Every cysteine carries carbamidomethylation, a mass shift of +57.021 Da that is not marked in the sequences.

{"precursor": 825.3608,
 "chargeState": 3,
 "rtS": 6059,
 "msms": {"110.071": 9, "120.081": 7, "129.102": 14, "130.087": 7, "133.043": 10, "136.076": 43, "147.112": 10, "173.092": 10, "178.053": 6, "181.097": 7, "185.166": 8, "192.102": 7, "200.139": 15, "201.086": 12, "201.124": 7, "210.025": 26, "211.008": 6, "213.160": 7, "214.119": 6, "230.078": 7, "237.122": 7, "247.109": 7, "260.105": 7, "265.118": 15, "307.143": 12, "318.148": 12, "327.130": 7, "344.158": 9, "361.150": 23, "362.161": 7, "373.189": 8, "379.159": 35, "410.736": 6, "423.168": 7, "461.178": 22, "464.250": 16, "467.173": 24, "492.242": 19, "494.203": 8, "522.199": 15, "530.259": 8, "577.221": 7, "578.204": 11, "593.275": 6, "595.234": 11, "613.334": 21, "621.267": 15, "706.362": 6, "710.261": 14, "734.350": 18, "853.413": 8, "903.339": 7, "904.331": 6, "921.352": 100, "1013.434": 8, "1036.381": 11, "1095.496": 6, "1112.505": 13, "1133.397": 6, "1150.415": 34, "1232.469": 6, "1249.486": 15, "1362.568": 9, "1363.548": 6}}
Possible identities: {"YTNIPTYCVLVNDPNDQCCK": "secure, 99%"}
PTMs: only the fixed ones | Formula: C104H160N28O36S3 | Monoisotopic mass: 2473.0712 Da | Explained intensity: 76% | Order taken from the database: Y1-T2, P5-Y7, P14-N15
Peak annotations: 921.352 y7+, 136.076 immonium Y, 379.159 b3+, 1150.415 y9+, 467.173 y3+, 361.150 b3-H2O+, 461.178 y7++, 492.242 b4+, 734.350 internal PTYCVL, 464.250 a4+, 621.267 internal PTYCV, 1249.486 y10+, 265.118 b2+, 522.199 internal PTYC, 710.261 y5+, 129.102 y1-H2O+, 1112.505 b9+, 307.143 y2+, 578.204 y4-NH3+, 1036.381 y8+, 595.234 y4+, 133.043 immonium C(cam), 147.112 y1+, 1362.568 y11+, 853.413 b7+, 185.166 internal VL-CO, 373.189 internal CVL, 1013.434 b8+, 247.109 b2-H2O+, 230.078 internal ND, 237.122 a2+, 327.130 internal NDP, 130.087 y1-NH3+, 423.168 internal YCV, 213.160 internal VL, 260.105 internal CV, 577.221 y4-H2O+, 903.339 y7-H2O+, 1095.496 b9-NH3+, 1133.397 y9-NH3+, 904.331 y7-NH3+, 1232.469 y10-NH3+, 214.119 internal VN

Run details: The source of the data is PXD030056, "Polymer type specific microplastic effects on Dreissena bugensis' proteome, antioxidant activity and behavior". Source species: Dreissena rostriformis bugensis. Experimental condition: material: digestive gland. The protein sample was treated with trypsin for digestion. Instrument for these spectra: Q Exactive HF-X.